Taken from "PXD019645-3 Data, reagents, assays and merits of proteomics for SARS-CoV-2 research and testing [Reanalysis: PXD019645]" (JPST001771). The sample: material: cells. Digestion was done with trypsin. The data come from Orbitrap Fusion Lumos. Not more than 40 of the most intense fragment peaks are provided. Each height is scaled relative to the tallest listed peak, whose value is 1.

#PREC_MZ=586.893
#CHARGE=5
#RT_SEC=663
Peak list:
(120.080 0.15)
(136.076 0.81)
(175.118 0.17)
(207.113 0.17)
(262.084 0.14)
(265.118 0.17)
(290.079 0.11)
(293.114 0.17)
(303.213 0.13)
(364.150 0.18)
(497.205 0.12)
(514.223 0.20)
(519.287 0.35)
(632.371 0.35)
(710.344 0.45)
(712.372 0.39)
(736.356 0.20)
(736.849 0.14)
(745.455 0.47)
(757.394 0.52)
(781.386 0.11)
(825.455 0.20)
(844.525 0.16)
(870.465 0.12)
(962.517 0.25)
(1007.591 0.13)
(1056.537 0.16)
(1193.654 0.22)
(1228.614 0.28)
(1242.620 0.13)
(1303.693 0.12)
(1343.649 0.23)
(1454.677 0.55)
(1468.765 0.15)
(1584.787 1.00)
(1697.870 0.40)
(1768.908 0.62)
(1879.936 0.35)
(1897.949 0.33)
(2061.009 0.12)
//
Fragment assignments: 175.118 (y1), 712.372 (y6), 825.455 (y7), 962.517 (y8), 1228.614 (y10), 1343.649 (y11), 736.356 (y12^2), 1584.787 (y13), 1697.870 (y14), 1768.908 (y15), 1897.949 (y16), 2061.009 (y17), 514.223 (b4), 1454.677 (y12-NH3), 1879.936 (y16-H2O), 710.344 (b6-H2O), 781.386 (b7-H2O), 265.118 (int(YE-CO)), 293.114 (int(YE)), 364.150 (int(AYE)), 136.076 (imm Y)
Possible identities:
- QQEQLTAAYEALLQDHEHLGTLHER (near certain, 99%)
Modified residues: none
Theoretical neutral mass: 2929.4318 Da
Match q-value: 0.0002
Observed mass: 2929.429 Da